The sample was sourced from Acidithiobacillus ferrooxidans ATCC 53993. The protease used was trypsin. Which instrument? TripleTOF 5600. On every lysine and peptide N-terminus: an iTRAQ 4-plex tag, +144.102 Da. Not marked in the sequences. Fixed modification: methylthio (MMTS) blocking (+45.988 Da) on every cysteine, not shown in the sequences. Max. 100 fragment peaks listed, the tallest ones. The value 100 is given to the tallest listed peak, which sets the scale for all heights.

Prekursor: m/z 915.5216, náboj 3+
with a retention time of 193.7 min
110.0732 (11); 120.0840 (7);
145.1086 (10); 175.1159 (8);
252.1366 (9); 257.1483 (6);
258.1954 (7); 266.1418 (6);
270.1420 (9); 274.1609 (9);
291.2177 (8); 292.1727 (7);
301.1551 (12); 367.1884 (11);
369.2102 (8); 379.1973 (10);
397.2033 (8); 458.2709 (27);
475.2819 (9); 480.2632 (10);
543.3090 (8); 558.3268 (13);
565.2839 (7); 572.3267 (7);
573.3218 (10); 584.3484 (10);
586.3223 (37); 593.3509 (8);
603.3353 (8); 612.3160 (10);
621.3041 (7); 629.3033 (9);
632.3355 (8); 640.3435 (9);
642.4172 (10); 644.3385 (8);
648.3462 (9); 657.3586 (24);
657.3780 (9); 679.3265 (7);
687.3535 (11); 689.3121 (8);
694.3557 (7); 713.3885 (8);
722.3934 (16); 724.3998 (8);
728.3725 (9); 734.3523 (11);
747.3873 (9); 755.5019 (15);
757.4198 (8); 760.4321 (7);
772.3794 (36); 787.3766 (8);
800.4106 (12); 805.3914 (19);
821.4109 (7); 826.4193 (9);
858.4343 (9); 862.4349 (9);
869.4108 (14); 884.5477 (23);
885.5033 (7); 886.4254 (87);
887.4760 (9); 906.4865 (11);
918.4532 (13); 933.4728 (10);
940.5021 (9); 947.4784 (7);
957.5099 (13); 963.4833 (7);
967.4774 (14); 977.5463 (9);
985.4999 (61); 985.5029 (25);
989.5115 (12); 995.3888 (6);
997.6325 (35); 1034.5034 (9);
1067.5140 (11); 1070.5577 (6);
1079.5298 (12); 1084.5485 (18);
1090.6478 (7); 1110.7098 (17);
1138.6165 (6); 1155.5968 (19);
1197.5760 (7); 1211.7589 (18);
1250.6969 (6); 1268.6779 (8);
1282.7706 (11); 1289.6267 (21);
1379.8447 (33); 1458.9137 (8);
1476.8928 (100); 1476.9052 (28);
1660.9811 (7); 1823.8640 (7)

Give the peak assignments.
175.1159 (y1); 642.4172 (y6); 755.5019 (y7); 884.5477 (y8); 997.6325 (y9); 1110.7098 (y10); 1211.7589 (y11); 1282.7706 (y12); 1379.8447 (y13); 1476.9052 (y14); 258.1954 (b1); 458.2709 (b3); 586.3223 (b4); 657.3586 (b5); 772.3794 (b6); 886.4254 (b7); 985.5029 (b8); 1084.5485 (b9); 1155.5968 (b10); 1268.6779 (b11); 1458.9137 (y14-H2O); 640.3435 (b5-NH3); 869.4108 (b7-NH3); 967.4774 (b8-H2O); 1250.6969 (b11-H2O); 558.3268 (a4); 858.4343 (a7); 270.1420 (int. PAT); 145.1086 (tag ion)

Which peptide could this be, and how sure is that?
1) IAEQADNVVALPPATLLELAALIVR - almost certain

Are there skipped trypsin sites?
No site was missed.